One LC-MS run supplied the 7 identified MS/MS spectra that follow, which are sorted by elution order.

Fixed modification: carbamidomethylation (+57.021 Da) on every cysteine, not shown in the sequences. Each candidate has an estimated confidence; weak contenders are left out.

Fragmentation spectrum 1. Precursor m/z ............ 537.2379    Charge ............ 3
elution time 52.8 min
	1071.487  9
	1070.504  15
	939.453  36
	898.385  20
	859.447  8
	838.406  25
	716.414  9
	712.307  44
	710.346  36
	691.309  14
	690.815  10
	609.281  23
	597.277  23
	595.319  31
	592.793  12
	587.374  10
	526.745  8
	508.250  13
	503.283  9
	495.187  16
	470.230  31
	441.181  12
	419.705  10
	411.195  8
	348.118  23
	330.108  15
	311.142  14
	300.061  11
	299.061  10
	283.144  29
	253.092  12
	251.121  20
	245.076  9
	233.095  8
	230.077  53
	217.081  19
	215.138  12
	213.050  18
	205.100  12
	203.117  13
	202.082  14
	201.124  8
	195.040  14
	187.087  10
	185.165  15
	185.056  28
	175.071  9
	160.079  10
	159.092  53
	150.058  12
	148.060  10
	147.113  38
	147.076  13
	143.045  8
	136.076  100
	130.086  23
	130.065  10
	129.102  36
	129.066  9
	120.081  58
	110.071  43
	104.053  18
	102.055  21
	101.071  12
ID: DNYFMTQN(+0.98)ERYK (almost certain)
Order taken from the database: D1-N2, F4-M5, E9-Y11
Interpreted peaks:
	1071.487  9 n/a
	1070.504  15 n/a
	939.453  36 y7
	898.385  20 n/a
	859.447  8 n/a
	838.406  25 y6
	716.414  9 n/a
	712.307  44 n/a
	710.346  36 y5
	691.309  14 n/a
	690.815  10 y10²⁺
	609.281  23 y9²⁺
	597.277  23 n/a
	595.319  31 y4
	592.793  12 n/a
	587.374  10 n/a
	526.745  8 y8-H2O²⁺
	508.250  13 n/a
	503.283  9 n/a
	495.187  16 n/a
	470.230  31 y7²⁺
	441.181  12 n/a
	419.705  10 y6²⁺
	411.195  8 y6-NH3²⁺
	348.118  23 n/a
	330.108  15 n/a
	311.142  14 n/a
	300.061  11 n/a
	299.061  10 n/a
	283.144  29 n/a
	253.092  12 n/a
	251.121  20 n/a
	245.076  9 int N(+0.98)E
	233.095  8 int MT
	230.077  53 b2
	217.081  19 int N(+0.98)E-CO
	215.138  12 n/a
	213.050  18 b2-NH3
	205.100  12 int MT-CO
	203.117  13 n/a
	202.082  14 a2
	201.124  8 n/a
	195.040  14 n/a
	187.087  10 n/a
	185.165  15 n/a
	185.056  28 n/a
	175.071  9 n/a
	160.079  10 n/a
	159.092  53 n/a
	150.058  12 n/a
	148.060  10 n/a
	147.113  38 y1
	147.076  13 y2-NH3²⁺
	143.045  8 n/a
	136.076  100 immonium Y
	130.086  23 y1-NH3
	130.065  10 n/a
	129.102  36 y1-H2O
	129.066  9 n/a
	120.081  58 immonium F
	110.071  43 n/a
	104.053  18 immonium M
	102.055  21 immonium E
	101.071  12 immonium Q

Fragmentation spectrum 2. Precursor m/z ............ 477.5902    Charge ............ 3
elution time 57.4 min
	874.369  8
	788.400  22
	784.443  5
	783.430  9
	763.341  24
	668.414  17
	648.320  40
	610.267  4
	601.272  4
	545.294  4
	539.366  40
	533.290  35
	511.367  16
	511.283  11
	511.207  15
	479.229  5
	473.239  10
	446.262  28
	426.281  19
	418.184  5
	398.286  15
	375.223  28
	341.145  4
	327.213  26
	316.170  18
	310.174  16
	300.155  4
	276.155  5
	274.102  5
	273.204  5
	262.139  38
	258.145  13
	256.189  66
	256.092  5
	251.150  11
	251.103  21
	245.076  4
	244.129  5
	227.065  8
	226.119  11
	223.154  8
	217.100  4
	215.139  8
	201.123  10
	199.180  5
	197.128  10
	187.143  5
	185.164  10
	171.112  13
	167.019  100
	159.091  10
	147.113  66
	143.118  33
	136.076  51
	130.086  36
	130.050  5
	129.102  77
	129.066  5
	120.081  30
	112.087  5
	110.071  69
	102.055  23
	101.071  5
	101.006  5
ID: GLRVLEDN(+0.98)SALDK (almost certain)
Order taken from the database: G1-L2
Interpreted peaks:
	874.369  8 n/a
	788.400  22 n/a
	784.443  5 n/a
	783.430  9 b7
	763.341  24 y7
	668.414  17 b6
	648.320  40 y6
	610.267  4 n/a
	601.272  4 n/a
	545.294  4 n/a
	539.366  40 b5
	533.290  35 y5
	511.367  16 a5
	511.283  11 n/a
	511.207  15 n/a
	479.229  5 n/a
	473.239  10 n/a
	446.262  28 y4
	426.281  19 b4
	418.184  5 n/a
	398.286  15 a4
	375.223  28 y3
	341.145  4 n/a
	327.213  26 b3
	316.170  18 n/a
	310.174  16 n/a
	300.155  4 int ALD
	276.155  5 n/a
	274.102  5 int N(+0.98)SA
	273.204  5 n/a
	262.139  38 y2
	258.145  13 y5-H2O²⁺
	256.189  66 n/a
	256.092  5 int N(+0.98)SA-H2O
	251.150  11 n/a
	251.103  21 n/a
	245.076  4 n/a
	244.129  5 y2-H2O
	227.065  8 n/a
	226.119  11 n/a
	223.154  8 n/a
	217.100  4 n/a
	215.139  8 n/a
	201.123  10 n/a
	199.180  5 n/a
	197.128  10 n/a
	187.143  5 n/a
	185.164  10 n/a
	171.112  13 b2
	167.019  100 n/a
	159.091  10 n/a
	147.113  66 y1
	143.118  33 a2
	136.076  51 n/a
	130.086  36 y1-NH3
	130.050  5 n/a
	129.102  77 y1-H2O
	129.066  5 n/a
	120.081  30 n/a
	112.087  5 immonium R-NH3
	110.071  69 n/a
	102.055  23 immonium E
	101.071  5 n/a
	101.006  5 n/a

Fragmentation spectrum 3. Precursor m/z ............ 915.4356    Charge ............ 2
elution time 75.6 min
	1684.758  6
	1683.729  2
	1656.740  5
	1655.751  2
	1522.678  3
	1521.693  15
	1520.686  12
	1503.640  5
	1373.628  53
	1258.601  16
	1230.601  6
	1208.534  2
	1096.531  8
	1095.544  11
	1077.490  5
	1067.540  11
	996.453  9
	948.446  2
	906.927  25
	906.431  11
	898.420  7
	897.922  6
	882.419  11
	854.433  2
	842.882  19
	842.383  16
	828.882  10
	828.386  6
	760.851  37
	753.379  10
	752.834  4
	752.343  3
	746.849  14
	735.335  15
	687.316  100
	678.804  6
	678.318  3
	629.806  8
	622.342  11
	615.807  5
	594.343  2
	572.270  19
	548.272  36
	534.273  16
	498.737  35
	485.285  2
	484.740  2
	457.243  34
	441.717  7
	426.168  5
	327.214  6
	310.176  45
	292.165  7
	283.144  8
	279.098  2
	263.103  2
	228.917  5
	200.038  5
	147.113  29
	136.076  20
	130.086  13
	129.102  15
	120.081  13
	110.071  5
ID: GLRGTHMENVYDFYK (almost certain)
Order taken from the database: G1-R3, G4-T5
Interpreted peaks:
	1684.758  6 n/a
	1683.729  2 n/a
	1656.740  5 n/a
	1655.751  2 n/a
	1522.678  3 n/a
	1521.693  15 b13 iso1
	1520.686  12 b13
	1503.640  5 y12
	1373.628  53 b12
	1258.601  16 b11
	1230.601  6 a11
	1208.534  2 y9
	1096.531  8 n/a
	1095.544  11 b10
	1077.490  5 y8
	1067.540  11 a10
	996.453  9 n/a
	948.446  2 y7
	906.927  25 precursor-NH3²⁺
	906.431  11 precursor-H2O²⁺
	898.420  7 n/a
	897.922  6 n/a
	882.419  11 b8
	854.433  2 a8
	842.882  19 b14²⁺ iso1
	842.383  16 b14²⁺
	828.882  10 n/a
	828.386  6 n/a
	760.851  37 b13²⁺
	753.379  10 b7
	752.834  4 n/a
	752.343  3 n/a
	746.849  14 n/a
	735.335  15 y5
	687.316  100 b12²⁺
	678.804  6 b12-NH3²⁺
	678.318  3 b12-H2O²⁺
	629.806  8 b11²⁺
	622.342  11 b6
	615.807  5 n/a
	594.343  2 a6
	572.270  19 y4
	548.272  36 b10²⁺
	534.273  16 n/a
	498.737  35 b9²⁺
	485.285  2 b5
	484.740  2 n/a
	457.243  34 y3
	441.717  7 b8²⁺
	426.168  5 int YDF
	327.214  6 b3
	310.176  45 y2
	292.165  7 y2-H2O
	283.144  8 n/a
	279.098  2 int YD
	263.103  2 int DF
	228.917  5 n/a
	200.038  5 n/a
	147.113  29 y1
	136.076  20 immonium Y
	130.086  13 y1-NH3
	129.102  15 y1-H2O
	120.081  13 immonium F
	110.071  5 immonium H

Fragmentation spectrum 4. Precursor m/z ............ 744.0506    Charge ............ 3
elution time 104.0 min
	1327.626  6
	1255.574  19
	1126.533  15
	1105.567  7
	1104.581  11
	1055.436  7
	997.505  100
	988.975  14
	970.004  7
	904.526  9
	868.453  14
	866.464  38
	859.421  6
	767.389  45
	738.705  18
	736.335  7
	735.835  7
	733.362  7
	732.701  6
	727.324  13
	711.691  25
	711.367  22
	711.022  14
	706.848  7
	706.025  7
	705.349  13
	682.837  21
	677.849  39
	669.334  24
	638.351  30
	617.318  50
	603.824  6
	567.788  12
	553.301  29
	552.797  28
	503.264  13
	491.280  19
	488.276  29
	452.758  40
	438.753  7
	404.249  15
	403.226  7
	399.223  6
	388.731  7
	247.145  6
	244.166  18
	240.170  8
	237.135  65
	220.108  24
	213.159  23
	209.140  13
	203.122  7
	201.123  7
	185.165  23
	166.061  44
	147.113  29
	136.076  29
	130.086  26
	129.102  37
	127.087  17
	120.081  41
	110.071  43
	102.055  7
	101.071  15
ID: VHGLRNVQAEEMVEFSSGLK (almost certain)
Order taken from the database: G3-V7, S17-L19
Interpreted peaks:
	1327.626  6 n/a
	1255.574  19 y11
	1126.533  15 y10
	1105.567  7 n/a
	1104.581  11 b10
	1055.436  7 n/a
	997.505  100 y9
	988.975  14 y18-NH3²⁺
	970.004  7 n/a
	904.526  9 b8
	868.453  14 n/a
	866.464  38 y8
	859.421  6 n/a
	767.389  45 y7
	738.705  18 n/a
	736.335  7 n/a
	735.835  7 n/a
	733.362  7 n/a
	732.701  6 n/a
	727.324  13 n/a
	711.691  25 n/a
	711.367  22 n/a
	711.022  14 y19³⁺
	706.848  7 n/a
	706.025  7 n/a
	705.349  13 n/a
	682.837  21 b12²⁺
	677.849  39 n/a
	669.334  24 n/a
	638.351  30 y6
	617.318  50 b11²⁺
	603.824  6 n/a
	567.788  12 n/a
	553.301  29 b10²⁺ iso1
	552.797  28 b10²⁺
	503.264  13 n/a
	491.280  19 y5
	488.276  29 b9²⁺
	452.758  40 b8²⁺
	438.753  7 n/a
	404.249  15 y4
	403.226  7 n/a
	399.223  6 n/a
	388.731  7 b7²⁺
	247.145  6 n/a
	244.166  18 n/a
	240.170  8 n/a
	237.135  65 b2
	220.108  24 n/a
	213.159  23 n/a
	209.140  13 a2
	203.122  7 n/a
	201.123  7 n/a
	185.165  23 n/a
	166.061  44 n/a
	147.113  29 y1
	136.076  29 n/a
	130.086  26 y1-NH3
	129.102  37 y1-H2O
	127.087  17 n/a
	120.081  41 immonium F
	110.071  43 immonium H
	102.055  7 immonium E
	101.071  15 immonium Q

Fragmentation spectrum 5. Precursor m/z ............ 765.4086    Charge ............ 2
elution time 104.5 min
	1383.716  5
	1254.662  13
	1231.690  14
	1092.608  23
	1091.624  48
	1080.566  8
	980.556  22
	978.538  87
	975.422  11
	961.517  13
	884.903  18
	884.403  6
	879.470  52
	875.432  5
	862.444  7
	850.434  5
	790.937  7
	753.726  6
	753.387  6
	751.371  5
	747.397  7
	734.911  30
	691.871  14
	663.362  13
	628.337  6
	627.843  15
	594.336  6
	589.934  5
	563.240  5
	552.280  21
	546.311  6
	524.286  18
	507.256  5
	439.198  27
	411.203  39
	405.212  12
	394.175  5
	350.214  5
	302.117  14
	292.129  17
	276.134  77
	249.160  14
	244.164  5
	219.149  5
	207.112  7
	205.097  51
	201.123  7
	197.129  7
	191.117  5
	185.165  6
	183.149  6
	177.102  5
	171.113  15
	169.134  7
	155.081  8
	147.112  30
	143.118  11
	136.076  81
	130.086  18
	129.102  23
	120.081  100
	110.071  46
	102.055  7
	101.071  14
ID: FGAYIVDGLRQYK (almost certain)
Order taken from the database: D7-L9, R10-Y12
Interpreted peaks:
	1383.716  5 b12
	1254.662  13 y10
	1231.690  14 n/a
	1092.608  23 n/a
	1091.624  48 y9
	1080.566  8 n/a
	980.556  22 n/a
	978.538  87 y8
	975.422  11 n/a
	961.517  13 y8-NH3
	884.903  18 n/a
	884.403  6 n/a
	879.470  52 y7
	875.432  5 n/a
	862.444  7 y7-NH3
	850.434  5 n/a
	790.937  7 n/a
	753.726  6 n/a
	753.387  6 n/a
	751.371  5 n/a
	747.397  7 n/a
	734.911  30 n/a
	691.871  14 y12²⁺
	663.362  13 y11²⁺
	628.337  6 n/a
	627.843  15 y10²⁺
	594.336  6 y4
	589.934  5 n/a
	563.240  5 n/a
	552.280  21 b5
	546.311  6 y9²⁺
	524.286  18 a5
	507.256  5 n/a
	439.198  27 b4
	411.203  39 a4
	405.212  12 int GAYI
	394.175  5 n/a
	350.214  5 n/a
	302.117  14 n/a
	292.129  17 int QY
	276.134  77 b3
	249.160  14 n/a
	244.164  5 n/a
	219.149  5 n/a
	207.112  7 n/a
	205.097  51 b2
	201.123  7 n/a
	197.129  7 n/a
	191.117  5 n/a
	185.165  6 n/a
	183.149  6 n/a
	177.102  5 a2
	171.113  15 int GL
	169.134  7 n/a
	155.081  8 n/a
	147.112  30 y1
	143.118  11 int GL-CO
	136.076  81 immonium Y
	130.086  18 y1-NH3
	129.102  23 y1-H2O
	120.081  100 immonium F
	110.071  46 n/a
	102.055  7 n/a
	101.071  14 immonium Q

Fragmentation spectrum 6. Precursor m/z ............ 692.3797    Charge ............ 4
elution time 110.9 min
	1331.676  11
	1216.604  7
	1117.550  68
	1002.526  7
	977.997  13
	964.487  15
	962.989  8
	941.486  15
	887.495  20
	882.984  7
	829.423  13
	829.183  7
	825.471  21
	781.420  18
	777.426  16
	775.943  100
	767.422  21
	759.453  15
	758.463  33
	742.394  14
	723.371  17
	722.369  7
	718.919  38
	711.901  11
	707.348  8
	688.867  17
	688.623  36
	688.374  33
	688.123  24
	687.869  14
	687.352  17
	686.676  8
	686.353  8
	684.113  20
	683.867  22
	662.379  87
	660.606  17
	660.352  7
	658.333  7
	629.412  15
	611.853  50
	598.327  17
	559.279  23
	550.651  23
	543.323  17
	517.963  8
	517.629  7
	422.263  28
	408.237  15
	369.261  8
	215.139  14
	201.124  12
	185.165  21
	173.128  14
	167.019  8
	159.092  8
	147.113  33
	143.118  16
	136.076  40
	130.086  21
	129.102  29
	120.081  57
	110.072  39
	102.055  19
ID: VLRLFEEN(+0.98)DVNLTHIESRPSRLK (almost certain)
Order taken from the database: V1-R3, L4-F5, I15-E16, S17-L22
Interpreted peaks:
	1331.676  11 n/a
	1216.604  7 b10
	1117.550  68 b9
	1002.526  7 b8
	977.997  13 n/a
	964.487  15 n/a
	962.989  8 n/a
	941.486  15 n/a
	887.495  20 b7
	882.984  7 y15²⁺
	829.423  13 n/a
	829.183  7 n/a
	825.471  21 y14²⁺
	781.420  18 n/a
	777.426  16 n/a
	775.943  100 y13²⁺
	767.422  21 y13-NH3²⁺
	759.453  15 n/a
	758.463  33 b6
	742.394  14 n/a
	723.371  17 n/a
	722.369  7 b12²⁺
	718.919  38 y12²⁺
	711.901  11 n/a
	707.348  8 n/a
	688.867  17 n/a
	688.623  36 precursor-NH3⁴⁺ iso2
	688.374  33 precursor-NH3⁴⁺ iso1
	688.123  24 precursor-NH3⁴⁺
	687.869  14 precursor-H2O⁴⁺
	687.352  17 n/a
	686.676  8 n/a
	686.353  8 n/a
	684.113  20 n/a
	683.867  22 n/a
	662.379  87 y11²⁺
	660.606  17 n/a
	660.352  7 n/a
	658.333  7 n/a
	629.412  15 b5
	611.853  50 y10²⁺
	598.327  17 n/a
	559.279  23 b9²⁺
	550.651  23 y14³⁺
	543.323  17 y9²⁺
	517.963  8 y13³⁺ iso1
	517.629  7 y13³⁺
	422.263  28 y7²⁺
	408.237  15 y10³⁺
	369.261  8 b3
	215.139  14 int LT
	201.124  12 n/a
	185.165  21 a2
	173.128  14 n/a
	167.019  8 n/a
	159.092  8 n/a
	147.113  33 y1
	143.118  16 n/a
	136.076  40 n/a
	130.086  21 y1-NH3
	129.102  29 y1-H2O
	120.081  57 immonium F
	110.072  39 immonium H
	102.055  19 immonium E

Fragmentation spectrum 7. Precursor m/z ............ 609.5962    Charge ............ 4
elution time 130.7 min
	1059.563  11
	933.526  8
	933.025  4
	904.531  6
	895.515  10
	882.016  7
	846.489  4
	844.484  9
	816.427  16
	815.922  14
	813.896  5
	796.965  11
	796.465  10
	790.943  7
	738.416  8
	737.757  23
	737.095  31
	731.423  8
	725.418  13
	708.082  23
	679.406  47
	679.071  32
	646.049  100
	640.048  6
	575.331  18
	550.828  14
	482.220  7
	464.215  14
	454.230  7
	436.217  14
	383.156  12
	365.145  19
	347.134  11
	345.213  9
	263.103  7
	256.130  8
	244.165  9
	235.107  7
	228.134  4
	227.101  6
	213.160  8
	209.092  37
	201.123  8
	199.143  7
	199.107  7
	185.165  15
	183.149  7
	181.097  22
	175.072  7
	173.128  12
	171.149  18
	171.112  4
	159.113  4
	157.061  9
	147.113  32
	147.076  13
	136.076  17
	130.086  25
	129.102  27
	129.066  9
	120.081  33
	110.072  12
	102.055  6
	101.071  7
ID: EPSSVLVQPLRELRSNVVSPTK (highly likely)
Order taken from the database: E1-P2, L6-V7, Q8-E12, L13-S19, P20-T21
Interpreted peaks:
	1059.563  11 n/a
	933.526  8 n/a
	933.025  4 n/a
	904.531  6 n/a
	895.515  10 n/a
	882.016  7 n/a
	846.489  4 n/a
	844.484  9 n/a
	816.427  16 n/a
	815.922  14 n/a
	813.896  5 n/a
	796.965  11 n/a
	796.465  10 n/a
	790.943  7 n/a
	738.416  8 n/a
	737.757  23 n/a
	737.095  31 y20³⁺
	731.423  8 n/a
	725.418  13 n/a
	708.082  23 y19³⁺
	679.406  47 y18³⁺ iso1
	679.071  32 y18³⁺
	646.049  100 y17³⁺
	640.048  6 n/a
	575.331  18 y15³⁺
	550.828  14 y10²⁺
	482.220  7 b5-H2O
	464.215  14 n/a
	454.230  7 n/a
	436.217  14 n/a
	383.156  12 b4-H2O
	365.145  19 n/a
	347.134  11 n/a
	345.213  9 y3
	263.103  7 n/a
	256.130  8 n/a
	244.165  9 n/a
	235.107  7 n/a
	228.134  4 n/a
	227.101  6 b2
	213.160  8 n/a
	209.092  37 b2-H2O
	201.123  8 n/a
	199.143  7 n/a
	199.107  7 a2
	185.165  15 n/a
	183.149  7 n/a
	181.097  22 n/a
	175.072  7 n/a
	173.128  12 n/a
	171.149  18 n/a
	171.112  4 n/a
	159.113  4 n/a
	157.061  9 n/a
	147.113  32 y1
	147.076  13 n/a
	136.076  17 n/a
	130.086  25 y1-NH3
	129.102  27 y1-H2O
	129.066  9 n/a
	120.081  33 n/a
	110.072  12 n/a
	102.055  6 a1
	101.071  7 immonium Q

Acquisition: The analysed material came from Homo sapiens. Digestion was done with trypsin. Fragment ions were generated by HCD.